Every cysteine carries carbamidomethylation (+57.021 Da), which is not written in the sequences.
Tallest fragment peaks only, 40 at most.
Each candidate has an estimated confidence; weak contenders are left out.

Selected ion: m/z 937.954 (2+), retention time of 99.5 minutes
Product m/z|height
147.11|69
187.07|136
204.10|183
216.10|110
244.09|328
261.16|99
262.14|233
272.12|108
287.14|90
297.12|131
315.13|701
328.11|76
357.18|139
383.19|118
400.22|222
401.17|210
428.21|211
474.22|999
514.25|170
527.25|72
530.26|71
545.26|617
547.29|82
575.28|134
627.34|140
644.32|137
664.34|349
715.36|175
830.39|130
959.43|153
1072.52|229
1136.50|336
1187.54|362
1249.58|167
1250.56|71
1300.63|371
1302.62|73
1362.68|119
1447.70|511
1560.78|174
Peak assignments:
y1 147.11
y2 262.14
y4 474.22
y5 545.26
y6 644.32
y7 715.36
y8 830.39
y9 959.43
y10 1072.52
y11 1187.54
y12 1300.63
y13 1447.70
y14 1560.78
b2 187.07
b3 315.13
b4 428.21
b5 575.28
y5-H2O 527.25
b3-H2O 297.12
a3 287.14
a4 400.22
a5 547.29
int(DQ-CO) 216.10
int(DQ) 244.09
int(IF) 261.16
int(PDD) 328.11
int(DQI) 357.18
int(VAPD) 383.19
Call: ADQIFLDLEDAVAPDDK
Reliability: 0.99
Chemical formula: C82H127N19O31; Explained intensity: 77%; Bond coverage: 14 of 16; Measured neutral mass: 1873.893 Da; Order not shown by the fragments: A1-D2, P14-D15

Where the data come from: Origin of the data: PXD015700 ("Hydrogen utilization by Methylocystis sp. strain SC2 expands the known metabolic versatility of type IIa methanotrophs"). The sample was obtained from Methylocystis hydrogenophila. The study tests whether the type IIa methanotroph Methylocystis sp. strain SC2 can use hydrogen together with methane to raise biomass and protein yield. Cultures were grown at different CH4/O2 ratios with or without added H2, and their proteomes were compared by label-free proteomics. Digested with trypsin. Mass spectrometer used: Q Exactive.